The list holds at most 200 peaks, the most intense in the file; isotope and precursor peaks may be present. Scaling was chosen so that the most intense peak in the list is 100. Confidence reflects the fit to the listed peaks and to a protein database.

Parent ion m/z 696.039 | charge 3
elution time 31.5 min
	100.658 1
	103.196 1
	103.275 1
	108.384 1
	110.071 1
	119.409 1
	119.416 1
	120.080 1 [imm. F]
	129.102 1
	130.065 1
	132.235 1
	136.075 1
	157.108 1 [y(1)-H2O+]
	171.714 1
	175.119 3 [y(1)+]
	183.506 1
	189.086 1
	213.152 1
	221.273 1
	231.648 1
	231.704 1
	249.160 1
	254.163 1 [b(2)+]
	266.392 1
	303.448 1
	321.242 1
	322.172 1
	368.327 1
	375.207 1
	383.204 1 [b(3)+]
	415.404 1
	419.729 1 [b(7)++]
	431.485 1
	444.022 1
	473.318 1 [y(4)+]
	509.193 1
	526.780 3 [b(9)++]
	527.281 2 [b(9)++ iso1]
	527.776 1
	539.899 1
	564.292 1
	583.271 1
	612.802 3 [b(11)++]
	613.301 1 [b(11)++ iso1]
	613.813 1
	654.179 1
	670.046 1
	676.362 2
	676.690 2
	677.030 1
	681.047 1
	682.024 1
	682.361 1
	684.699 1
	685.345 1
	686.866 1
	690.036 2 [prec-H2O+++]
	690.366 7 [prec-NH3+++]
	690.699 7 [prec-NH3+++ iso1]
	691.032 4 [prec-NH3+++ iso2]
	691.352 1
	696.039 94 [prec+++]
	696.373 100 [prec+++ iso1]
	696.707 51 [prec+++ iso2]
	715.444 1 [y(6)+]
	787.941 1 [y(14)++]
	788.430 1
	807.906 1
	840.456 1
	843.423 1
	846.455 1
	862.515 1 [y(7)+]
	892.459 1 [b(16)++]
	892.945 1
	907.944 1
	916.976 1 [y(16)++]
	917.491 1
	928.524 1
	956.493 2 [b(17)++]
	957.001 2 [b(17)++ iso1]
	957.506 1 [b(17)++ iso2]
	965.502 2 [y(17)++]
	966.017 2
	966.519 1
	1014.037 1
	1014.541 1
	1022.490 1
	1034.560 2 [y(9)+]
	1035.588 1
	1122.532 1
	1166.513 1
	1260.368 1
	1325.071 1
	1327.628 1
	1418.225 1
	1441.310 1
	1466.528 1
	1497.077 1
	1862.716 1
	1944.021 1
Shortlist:
  RPEELGRVDGDFLEAVKR, probability 0.99
Matched intensity: 89% | Bonds covered: 11 of 17 | Source protein: Inhibin beta B chain (INHBB, P09529) | Residues: 63-80 | Precursor neutral mass: 2085.095 Da | Residues the ladder does not order: L5-R7, V8-D9, G10-D11, L13-E14, A15-V16

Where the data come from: Source organism: Homo sapiens. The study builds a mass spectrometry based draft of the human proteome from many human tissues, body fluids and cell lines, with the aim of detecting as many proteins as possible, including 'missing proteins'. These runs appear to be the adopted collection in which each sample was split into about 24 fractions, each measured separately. Proteins were cut into peptides with trypsin. Precursors were fragmented using HCD.